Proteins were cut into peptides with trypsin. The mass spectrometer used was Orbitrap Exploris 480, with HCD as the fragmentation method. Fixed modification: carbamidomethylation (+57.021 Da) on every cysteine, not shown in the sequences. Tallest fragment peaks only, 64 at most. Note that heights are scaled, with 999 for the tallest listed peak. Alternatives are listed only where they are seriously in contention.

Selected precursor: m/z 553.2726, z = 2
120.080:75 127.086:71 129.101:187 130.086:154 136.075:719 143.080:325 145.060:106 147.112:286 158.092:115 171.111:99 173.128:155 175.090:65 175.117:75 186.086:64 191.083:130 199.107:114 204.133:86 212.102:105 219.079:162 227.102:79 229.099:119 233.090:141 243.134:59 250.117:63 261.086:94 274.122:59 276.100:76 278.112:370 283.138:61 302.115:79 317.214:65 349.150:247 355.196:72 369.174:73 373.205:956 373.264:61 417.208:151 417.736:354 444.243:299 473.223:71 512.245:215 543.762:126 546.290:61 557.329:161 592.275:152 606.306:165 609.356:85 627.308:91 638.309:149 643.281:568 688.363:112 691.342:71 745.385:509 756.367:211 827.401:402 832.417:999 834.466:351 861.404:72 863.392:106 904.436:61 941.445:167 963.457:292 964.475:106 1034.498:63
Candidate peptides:
- AAMSGMLAPEK - 0.99
Mods: none
Chemical formula: C46H80N12O15S2
Precursor error: -0.1 ppm
Explained intensity: 39%
Precursor neutral mass: 1104.531 Da
Residues the ladder does not order: P9-E10
Ion assignments:
- y_1-H2O, 129.101
- y_1-NH3, 130.086
- b_2, 143.080
- y_1, 147.112
- b_3, 274.122
- internal MSG, 276.100
- y_3-H2O, 355.196
- y_3, 373.205
- y_4, 444.243
- y_9-H2O^2, 473.223
- y_5, 557.329
- y_6, 688.363
- y_7, 745.385
- y_8, 832.417
- y_9, 963.457
- y_10, 1034.498